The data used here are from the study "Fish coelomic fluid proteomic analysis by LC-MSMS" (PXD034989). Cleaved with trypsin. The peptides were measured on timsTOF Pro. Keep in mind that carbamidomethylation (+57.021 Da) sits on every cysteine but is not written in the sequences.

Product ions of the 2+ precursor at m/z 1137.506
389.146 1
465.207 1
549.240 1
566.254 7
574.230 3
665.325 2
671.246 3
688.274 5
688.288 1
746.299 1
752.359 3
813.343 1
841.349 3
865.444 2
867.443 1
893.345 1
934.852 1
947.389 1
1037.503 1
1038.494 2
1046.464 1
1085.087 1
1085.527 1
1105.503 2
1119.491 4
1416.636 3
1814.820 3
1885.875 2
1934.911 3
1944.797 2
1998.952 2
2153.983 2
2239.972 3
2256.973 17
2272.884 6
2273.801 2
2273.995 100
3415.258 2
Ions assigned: 465.207 is y4, 566.254 is y5, 665.325 is y6, 752.359 is y7, 865.444 is y8, 1037.503 is y10, 1416.636 is y13, 1814.820 is y17, 1885.875 is y18, 1998.952 is y19, 389.146 is b3, 574.230 is b5, 688.274 is b6, 549.240 is y5-NH3, 671.246 is b6-NH3, 841.349 is b8-NH3, 1105.503 is parent-CH4SO++, 2273.995 is parent
Peptide call: DCLANNGLDYTGDLSVTM(ox)NGK
Chance of being right: 0.99
Could also be: none close
Monoisotopic mass: 2272.9940 Da; Matched intensity: 73%; Cleavages seen: 12 of 20; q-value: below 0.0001; Observed mass: 2272.997 Da